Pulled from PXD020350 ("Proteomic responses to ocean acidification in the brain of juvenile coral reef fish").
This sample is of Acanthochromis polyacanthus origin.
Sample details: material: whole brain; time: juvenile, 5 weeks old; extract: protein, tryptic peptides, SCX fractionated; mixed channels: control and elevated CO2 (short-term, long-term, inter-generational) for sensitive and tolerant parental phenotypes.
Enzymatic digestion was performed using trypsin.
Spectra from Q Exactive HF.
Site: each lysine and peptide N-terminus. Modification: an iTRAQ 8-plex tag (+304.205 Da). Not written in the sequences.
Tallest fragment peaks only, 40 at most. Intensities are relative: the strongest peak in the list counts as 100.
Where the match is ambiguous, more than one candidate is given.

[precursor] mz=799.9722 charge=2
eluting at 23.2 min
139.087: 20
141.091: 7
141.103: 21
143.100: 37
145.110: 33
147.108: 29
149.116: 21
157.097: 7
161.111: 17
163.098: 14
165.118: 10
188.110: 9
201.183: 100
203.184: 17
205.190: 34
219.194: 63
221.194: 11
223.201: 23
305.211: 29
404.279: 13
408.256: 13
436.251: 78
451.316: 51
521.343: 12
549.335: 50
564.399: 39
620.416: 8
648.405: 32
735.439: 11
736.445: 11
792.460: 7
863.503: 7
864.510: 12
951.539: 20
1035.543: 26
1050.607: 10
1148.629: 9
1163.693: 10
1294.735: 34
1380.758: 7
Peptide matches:
  MLVSGAGDIK, probability 0.99
Modified residues: only the fixed ones
Chemical formula: C56[13C]14H123N17[15N]2O20S
Calculated monoisotopic mass: 1597.9323 Da
Mass error: -1.5 ppm
Intensity explained: 45%
Bond coverage: 8 of 9
Observed mass: 1597.930 Da
What each peak is: y1+ (451.316) | y2+ (564.399) | y4+ (736.445) | y6+ (864.510) | y7+ (951.539) | y8+ (1050.607) | y9+ (1163.693) | b1+ (436.251) | b2+ (549.335) | b3+ (648.405) | b4+ (735.439) | b5+ (792.460) | b6+ (863.503) | b8+ (1035.543) | b9+ (1148.629) | a1+ (408.256) | a2+ (521.343) | a3+ (620.416) | tag ion (305.211)